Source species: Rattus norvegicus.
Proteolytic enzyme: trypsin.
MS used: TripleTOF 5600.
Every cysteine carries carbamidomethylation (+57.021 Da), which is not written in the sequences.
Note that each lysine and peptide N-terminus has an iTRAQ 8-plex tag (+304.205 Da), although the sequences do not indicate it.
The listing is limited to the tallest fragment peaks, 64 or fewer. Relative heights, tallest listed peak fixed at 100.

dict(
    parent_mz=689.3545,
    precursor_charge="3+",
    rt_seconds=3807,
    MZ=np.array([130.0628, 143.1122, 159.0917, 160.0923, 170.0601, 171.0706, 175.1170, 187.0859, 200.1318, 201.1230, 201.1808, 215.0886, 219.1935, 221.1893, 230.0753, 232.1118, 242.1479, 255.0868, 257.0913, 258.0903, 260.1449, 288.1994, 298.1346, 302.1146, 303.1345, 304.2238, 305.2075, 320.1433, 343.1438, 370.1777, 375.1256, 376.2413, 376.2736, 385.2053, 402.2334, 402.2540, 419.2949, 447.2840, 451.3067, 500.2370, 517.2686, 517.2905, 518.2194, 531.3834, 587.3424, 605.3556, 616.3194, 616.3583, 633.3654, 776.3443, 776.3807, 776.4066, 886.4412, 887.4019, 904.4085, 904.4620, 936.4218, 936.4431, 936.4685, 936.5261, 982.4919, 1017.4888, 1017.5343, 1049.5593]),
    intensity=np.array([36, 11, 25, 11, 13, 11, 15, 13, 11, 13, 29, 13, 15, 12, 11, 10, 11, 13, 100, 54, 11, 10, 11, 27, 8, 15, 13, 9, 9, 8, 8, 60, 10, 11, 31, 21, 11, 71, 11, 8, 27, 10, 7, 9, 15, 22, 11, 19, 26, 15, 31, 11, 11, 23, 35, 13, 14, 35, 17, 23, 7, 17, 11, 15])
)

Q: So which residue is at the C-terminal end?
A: Arginine, written R.

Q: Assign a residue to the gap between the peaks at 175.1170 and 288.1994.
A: The difference is 113.0824, which corresponds to leucine or isoleucine (L/I), residue mass 113.0841.

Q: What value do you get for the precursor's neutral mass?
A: 2065.042 Da [(m/z − 1.00728) × 3].

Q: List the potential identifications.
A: AAWTSDIIQCVDNIR
Estimated confidence: almost certain
Lower-ranked matches: none close

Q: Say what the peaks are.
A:
  159.09 immonium W
  175.12 y1
  288.20 y2
  419.29 a2
  447.28 b2
  500.24 y4-NH3
  517.27 y4
  633.37 b3
  776.38 y6
  887.40 y7-NH3
  936.47 b6
  1017.53 y8
  1049.56 b7